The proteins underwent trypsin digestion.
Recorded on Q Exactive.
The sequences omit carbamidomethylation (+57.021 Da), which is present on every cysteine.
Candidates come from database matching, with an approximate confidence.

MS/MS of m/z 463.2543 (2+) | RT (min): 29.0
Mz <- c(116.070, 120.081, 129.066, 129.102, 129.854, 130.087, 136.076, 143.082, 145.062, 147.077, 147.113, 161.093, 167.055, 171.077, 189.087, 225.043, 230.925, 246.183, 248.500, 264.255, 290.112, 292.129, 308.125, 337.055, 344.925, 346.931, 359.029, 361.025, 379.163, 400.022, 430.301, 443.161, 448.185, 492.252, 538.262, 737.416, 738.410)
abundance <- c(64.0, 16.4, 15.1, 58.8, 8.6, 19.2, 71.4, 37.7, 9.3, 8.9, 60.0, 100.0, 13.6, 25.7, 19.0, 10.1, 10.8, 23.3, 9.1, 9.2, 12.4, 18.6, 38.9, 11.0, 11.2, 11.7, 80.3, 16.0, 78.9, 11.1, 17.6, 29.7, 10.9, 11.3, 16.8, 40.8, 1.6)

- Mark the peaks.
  {"147.113": "y1", "246.183": "y2", "430.301": "y4", "737.416": "y7", "189.087": "b2", "129.102": "y1-H2O", "130.087": "y1-NH3", "171.077": "b2-H2O", "161.093": "a2", "290.112": "internal-SGY-H2O", "292.129": "internal-GYA", "308.125": "internal-SGY", "379.163": "internal-SGYA", "136.076": "imm. Y"}

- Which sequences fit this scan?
  TSSGYAIVK
Certainty: confident

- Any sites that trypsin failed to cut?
  There are none.

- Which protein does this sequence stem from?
  PpiC domain-containing protein (HMPREF9195_01846, A0AA87TEE2, Treponema medium), residues 310 to 318.

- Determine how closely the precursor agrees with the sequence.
  Since the calculated m/z is 463.2531, the error works out to +2.6 ppm.